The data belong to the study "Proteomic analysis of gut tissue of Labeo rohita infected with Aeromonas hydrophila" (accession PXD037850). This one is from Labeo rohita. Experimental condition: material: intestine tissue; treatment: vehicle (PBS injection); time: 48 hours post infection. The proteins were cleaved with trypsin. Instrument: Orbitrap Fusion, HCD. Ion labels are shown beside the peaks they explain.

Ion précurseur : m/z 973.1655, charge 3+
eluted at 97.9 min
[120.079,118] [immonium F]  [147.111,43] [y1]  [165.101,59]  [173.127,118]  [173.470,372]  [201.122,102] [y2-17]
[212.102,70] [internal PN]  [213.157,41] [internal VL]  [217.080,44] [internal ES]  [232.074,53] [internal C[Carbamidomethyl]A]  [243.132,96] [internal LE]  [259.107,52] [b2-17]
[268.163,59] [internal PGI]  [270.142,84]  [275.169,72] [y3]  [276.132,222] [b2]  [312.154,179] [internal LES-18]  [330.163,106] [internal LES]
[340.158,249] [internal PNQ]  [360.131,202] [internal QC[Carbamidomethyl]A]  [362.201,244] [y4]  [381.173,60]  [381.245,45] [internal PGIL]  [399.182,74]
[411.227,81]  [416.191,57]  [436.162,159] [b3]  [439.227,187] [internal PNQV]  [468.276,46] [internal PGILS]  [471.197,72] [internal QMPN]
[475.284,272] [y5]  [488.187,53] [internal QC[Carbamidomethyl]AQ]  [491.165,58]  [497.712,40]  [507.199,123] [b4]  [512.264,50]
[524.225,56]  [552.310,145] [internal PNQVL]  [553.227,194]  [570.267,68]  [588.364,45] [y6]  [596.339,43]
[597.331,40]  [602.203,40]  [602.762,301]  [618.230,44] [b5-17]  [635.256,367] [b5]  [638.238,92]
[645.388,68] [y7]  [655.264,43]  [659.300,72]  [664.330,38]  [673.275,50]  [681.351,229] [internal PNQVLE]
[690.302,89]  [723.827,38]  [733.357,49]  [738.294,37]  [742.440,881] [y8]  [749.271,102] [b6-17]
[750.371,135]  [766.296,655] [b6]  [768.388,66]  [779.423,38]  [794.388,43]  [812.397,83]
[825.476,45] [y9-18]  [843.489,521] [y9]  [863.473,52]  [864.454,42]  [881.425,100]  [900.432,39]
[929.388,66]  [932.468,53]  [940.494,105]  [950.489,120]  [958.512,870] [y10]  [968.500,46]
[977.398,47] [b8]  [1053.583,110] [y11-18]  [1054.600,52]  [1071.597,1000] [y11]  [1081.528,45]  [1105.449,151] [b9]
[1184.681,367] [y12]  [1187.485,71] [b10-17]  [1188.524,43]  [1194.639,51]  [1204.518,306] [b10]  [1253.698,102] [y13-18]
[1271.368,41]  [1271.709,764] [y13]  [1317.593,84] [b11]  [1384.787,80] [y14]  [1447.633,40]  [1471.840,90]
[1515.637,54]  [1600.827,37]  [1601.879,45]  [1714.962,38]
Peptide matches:
- FQC[Carbamidomethyl]AQMPNQVLESISIIDTPGILSGAK: 99%
Mods: carbamidomethylation on C3 | Formula: C127H209N33O41S2 | Monoisotopic mass: 2916.4725 Da | Mass error: +0.7 ppm | Backbone bonds with an ion: 22 of 26 | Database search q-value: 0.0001 | Protein: EH domain-containing protein 2 (H4Q32_014268, A0ABQ8LTC3) | Taxon: Labeo rohita | Residues whose order the peaks leave open: F1-Q2, P7-N8, E12-S13, G25-A26